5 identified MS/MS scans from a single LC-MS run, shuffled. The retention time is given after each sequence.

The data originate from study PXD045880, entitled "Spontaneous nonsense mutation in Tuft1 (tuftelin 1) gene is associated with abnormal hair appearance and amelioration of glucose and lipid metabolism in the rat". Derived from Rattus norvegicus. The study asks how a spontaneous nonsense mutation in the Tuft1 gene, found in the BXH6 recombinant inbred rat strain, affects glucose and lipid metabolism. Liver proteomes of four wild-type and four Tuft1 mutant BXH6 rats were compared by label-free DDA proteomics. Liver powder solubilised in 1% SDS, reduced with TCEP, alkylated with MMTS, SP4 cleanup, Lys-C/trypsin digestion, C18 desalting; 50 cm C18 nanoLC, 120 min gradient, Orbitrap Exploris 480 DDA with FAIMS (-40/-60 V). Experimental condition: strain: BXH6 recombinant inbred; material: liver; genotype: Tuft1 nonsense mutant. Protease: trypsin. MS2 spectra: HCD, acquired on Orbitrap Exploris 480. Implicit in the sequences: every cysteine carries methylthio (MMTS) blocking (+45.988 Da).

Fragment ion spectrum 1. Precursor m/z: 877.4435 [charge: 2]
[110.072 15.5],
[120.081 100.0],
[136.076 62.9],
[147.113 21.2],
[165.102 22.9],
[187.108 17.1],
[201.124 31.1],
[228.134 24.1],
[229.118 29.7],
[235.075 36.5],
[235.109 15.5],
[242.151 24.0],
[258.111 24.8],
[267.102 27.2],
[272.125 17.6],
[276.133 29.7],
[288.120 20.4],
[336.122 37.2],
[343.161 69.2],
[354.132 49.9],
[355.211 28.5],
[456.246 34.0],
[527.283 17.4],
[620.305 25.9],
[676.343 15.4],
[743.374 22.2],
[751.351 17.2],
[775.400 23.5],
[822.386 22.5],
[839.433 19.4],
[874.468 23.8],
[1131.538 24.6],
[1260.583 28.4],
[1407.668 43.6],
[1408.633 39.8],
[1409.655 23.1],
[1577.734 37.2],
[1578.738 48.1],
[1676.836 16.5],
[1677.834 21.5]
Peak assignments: {"y2": 267.102, "y3": 354.132, "b2": 229.118, "b3": 343.161, "b4": 456.246, "b5": 527.283, "b8": 874.468, "y3-H2O": 336.122, "b7-H2O": 743.374, "a2": 201.124, "Imm-F": 120.081}
Candidate: DINLASFIEQVAVSM[Oxidation]T
Confidence in the match: almost certain, 99%
Close rivals: none close
Eluted at 134.2 min

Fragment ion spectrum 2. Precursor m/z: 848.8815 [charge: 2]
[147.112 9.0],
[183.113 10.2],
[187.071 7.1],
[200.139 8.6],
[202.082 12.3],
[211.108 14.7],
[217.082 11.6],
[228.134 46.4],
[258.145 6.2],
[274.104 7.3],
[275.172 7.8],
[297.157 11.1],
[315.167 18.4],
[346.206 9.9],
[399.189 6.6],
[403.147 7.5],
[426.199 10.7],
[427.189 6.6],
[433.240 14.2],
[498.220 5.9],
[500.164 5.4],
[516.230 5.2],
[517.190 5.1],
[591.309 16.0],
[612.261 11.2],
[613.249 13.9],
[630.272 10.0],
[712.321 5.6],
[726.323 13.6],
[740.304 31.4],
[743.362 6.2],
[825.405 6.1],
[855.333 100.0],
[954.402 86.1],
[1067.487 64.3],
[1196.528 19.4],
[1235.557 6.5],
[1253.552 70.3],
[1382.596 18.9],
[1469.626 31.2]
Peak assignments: {"y1": 147.112, "y2": 275.172, "y3": 346.206, "y4": 433.240, "y6": 591.309, "y7": 740.304, "y8": 855.333, "y9": 954.402, "y10": 1067.487, "y11": 1196.528, "y12": 1253.552, "y13": 1382.596, "y14": 1469.626, "b2": 228.134, "b3": 315.167, "b6": 630.272, "b7": 743.362, "y2-NH3": 258.145, "b2-NH3": 211.108, "b3-H2O": 297.157, "b4-H2O": 426.199, "b6-H2O": 612.261, "b6-NH3": 613.249, "b7-NH3": 726.323, "b8-NH3": 825.405, "a2": 200.139, "int. EG": 187.071, "int. NS": 202.082, "int. SE": 217.082, "int. SEG": 274.104, "int. SEGE": 403.147}
Candidate: LNSEGELVDCGTSAQK
Confidence in the match: almost certain, 99%
Close rivals: none close
Eluted at 60.9 min

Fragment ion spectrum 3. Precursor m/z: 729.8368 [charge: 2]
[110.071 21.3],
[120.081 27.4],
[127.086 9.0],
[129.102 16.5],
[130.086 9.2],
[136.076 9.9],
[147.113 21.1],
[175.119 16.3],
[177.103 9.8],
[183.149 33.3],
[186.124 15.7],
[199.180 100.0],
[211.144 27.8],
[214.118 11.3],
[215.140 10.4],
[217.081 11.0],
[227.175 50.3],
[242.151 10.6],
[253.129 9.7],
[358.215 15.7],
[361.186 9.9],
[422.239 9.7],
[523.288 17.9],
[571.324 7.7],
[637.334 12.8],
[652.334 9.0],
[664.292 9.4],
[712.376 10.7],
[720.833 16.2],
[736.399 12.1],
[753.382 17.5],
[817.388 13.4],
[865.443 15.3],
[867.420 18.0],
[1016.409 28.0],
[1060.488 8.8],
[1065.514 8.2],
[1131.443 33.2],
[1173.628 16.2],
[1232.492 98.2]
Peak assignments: {"y1": 147.113, "y3": 422.239, "y4": 523.288, "y5": 652.334, "y6": 753.382, "y7": 867.420, "y8": 1016.409, "y9": 1131.443, "y10": 1232.492, "b2": 227.175, "y1-H2O": 129.102, "y1-NH3": 130.086, "y11-H2O^2": 664.292, "a2": 199.180, "p-H2O^2": 720.833, "int. LT": 215.140, "int. TD": 217.081, "Imm-F": 120.081}
Candidate: LLTDCNTETFQK
Confidence in the match: almost certain, 99%
Close rivals: none close
Eluted at 70.2 min

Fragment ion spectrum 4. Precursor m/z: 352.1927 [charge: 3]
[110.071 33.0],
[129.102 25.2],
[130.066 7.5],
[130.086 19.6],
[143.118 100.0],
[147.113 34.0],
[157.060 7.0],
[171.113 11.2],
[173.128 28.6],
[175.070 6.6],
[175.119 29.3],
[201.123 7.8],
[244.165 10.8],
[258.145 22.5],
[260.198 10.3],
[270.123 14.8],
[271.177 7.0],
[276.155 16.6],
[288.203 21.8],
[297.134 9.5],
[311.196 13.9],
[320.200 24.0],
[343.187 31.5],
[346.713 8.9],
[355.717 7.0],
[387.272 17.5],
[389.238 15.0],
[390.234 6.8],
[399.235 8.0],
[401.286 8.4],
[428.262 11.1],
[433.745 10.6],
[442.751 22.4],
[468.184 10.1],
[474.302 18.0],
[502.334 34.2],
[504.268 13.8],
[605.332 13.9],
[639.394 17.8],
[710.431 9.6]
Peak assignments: {"y1": 175.119, "y2": 288.203, "y3": 387.272, "y4": 474.302, "b4": 468.184, "y2-NH3": 271.177, "Imm-H": 110.071}
Candidate: TDHNLSVLR
Confidence in the match: almost certain, 99%
Close rivals: none close
Eluted at 32.4 min

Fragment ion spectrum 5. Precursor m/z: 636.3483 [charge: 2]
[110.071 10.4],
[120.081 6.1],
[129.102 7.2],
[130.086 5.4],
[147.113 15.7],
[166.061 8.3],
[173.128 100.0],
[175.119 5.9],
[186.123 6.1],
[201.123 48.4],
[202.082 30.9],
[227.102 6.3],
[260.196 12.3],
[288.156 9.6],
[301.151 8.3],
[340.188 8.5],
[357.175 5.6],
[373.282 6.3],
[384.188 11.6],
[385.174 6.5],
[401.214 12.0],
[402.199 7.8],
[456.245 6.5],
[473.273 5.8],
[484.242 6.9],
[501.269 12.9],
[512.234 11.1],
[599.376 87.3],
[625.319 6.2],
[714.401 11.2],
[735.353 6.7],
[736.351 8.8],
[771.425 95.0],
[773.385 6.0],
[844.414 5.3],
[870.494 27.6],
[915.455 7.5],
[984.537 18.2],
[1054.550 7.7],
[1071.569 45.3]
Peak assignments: {"y1": 147.113, "y2": 260.196, "y3": 373.282, "y5": 599.376, "y6": 714.401, "y7": 771.425, "y8": 870.494, "y9": 984.537, "y10": 1071.569, "b2": 201.123, "b3": 288.156, "b4": 402.199, "b5": 501.269, "y1-H2O": 129.102, "y1-NH3": 130.086, "y10-NH3": 1054.550, "b4-H2O": 384.188, "b4-NH3": 385.174, "b5-NH3": 484.242, "a2": 173.128, "a5": 473.273, "int. SN": 202.082, "int. PE": 227.102, "int. SNV": 301.151, "int. PEI": 340.188}
Candidate: SLSNVGDPEIIK
Confidence in the match: almost certain, 99%
Close rivals: none close
Eluted at 59.3 min